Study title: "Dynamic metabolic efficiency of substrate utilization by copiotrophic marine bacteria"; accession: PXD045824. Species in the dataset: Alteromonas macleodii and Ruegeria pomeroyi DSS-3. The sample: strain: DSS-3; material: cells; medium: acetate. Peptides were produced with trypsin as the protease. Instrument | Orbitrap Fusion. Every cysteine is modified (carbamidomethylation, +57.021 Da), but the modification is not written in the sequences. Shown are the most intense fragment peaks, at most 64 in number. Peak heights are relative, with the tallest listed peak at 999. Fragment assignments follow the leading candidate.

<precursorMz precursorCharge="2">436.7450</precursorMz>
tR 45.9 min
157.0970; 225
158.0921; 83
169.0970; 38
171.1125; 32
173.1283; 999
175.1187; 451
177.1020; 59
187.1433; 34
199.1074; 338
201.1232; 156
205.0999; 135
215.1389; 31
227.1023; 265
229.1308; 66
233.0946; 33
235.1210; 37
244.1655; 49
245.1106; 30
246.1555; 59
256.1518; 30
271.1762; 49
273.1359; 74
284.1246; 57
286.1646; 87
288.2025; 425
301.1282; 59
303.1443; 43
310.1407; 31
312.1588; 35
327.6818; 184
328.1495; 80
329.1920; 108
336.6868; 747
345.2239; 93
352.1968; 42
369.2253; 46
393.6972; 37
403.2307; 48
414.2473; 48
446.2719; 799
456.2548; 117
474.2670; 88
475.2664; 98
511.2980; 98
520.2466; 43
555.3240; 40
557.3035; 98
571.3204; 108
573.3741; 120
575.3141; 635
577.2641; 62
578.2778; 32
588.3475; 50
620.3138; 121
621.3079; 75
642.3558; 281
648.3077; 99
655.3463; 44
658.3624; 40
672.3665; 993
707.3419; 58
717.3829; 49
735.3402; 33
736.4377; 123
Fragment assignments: y1 +R at 175.1187, y2 +A at 246.1555, y3 +V at 345.2239, y4 +T at 446.2719, y5 +E at 575.3141, y6 +P at 672.3665, y6²⁺ at 336.6868, b2 +SL at 201.1232, y1-NH3 at 158.0921, y2-NH3 at 229.1308, y5-H2O at 557.3035, y6-NH3 at 655.3463, y6-H2O²⁺ at 327.6818, a2 at 173.1283, int. VA at 171.1125, int. PE-CO at 199.1074, int. PE at 227.1023, int. PET-H2O at 310.1407, int. PET at 328.1495
Candidate: SLPETVAR
How sure: confident, 99%
Error: -1.0 ppm
Backbone bonds with an ion: 6 of 7
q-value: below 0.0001
Protein match: OmpA domain protein (SPO0055, Q5LWK2)
Protein positions: 258-265
Observed mass: 871.475 Da
Stretches of unproven order: S1-L2
Probably co-isolated: TMSVSPPR (2+), giving b2 at 233.0946, y3 at 369.2253, y4 at 456.2548, y5 at 555.3240, y6 at 642.3558